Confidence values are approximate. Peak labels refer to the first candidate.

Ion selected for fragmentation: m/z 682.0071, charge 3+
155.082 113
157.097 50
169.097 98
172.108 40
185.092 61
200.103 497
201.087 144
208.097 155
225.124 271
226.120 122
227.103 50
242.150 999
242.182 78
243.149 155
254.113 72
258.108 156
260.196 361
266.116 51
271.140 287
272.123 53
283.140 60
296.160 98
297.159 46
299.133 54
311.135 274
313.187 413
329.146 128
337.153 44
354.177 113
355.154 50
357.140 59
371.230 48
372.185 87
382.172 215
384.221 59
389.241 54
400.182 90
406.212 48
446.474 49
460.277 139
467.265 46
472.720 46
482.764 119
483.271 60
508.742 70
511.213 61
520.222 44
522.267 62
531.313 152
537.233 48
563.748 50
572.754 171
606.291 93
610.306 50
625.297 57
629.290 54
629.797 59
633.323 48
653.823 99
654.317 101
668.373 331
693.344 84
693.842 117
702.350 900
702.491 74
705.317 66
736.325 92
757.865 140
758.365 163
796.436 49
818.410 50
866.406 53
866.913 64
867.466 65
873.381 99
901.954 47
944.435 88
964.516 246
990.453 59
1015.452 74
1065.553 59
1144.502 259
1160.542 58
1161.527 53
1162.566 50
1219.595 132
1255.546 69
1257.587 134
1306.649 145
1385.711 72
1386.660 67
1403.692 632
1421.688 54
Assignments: {"260.196": "y2+", "389.241": "y3+", "460.277": "y4+", "531.313": "y5+", "668.373": "y6+", "796.436": "y7+", "867.466": "y8+", "964.516": "y9+", "482.764": "y9++", "1065.553": "y10+", "1162.566": "y11+", "1219.595": "y12+", "610.306": "y12++", "1306.649": "y13+", "653.823": "y13++", "1403.692": "y14+", "702.350": "y14++", "866.406": "y18++", "242.150": "b2+", "313.187": "b3+", "384.221": "b4+", "371.230": "y3-H2O+", "1386.660": "y14-NH3+", "693.344": "y14-H2O++", "693.842": "y14-NH3++", "757.865": "y15-H2O++", "758.365": "y15-NH3++", "225.124": "b2-NH3+", "296.160": "b3-NH3+", "157.097": "PS-CO internal", "169.097": "PA internal", "172.108": "QA-CO internal", "185.092": "PS internal", "200.103": "QA internal", "201.087": "AE internal", "227.103": "EP internal", "254.113": "AAE-H2O internal", "258.108": "GAE internal", "271.140": "QAA internal", "272.123": "AAE internal", "329.146": "AGAE internal", "537.233": "PSGN[Ammonia-loss]TP internal", "866.913": "y18++ isotope"}
Top candidate: LQAAGAEPSGN[Ammonia-loss]TPAQHAAEIK [0.75]

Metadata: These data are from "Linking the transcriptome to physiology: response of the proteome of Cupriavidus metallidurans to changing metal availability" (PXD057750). The sample analysed here came from Cupriavidus metallidurans CH34. Sample conditions: medium: Tris-buffered mineral salt medium with sodium gluconate. enzyme=trypsin. The measurements used Orbitrap Exploris 480 as the mass spectrometer and HCD for fragmentation.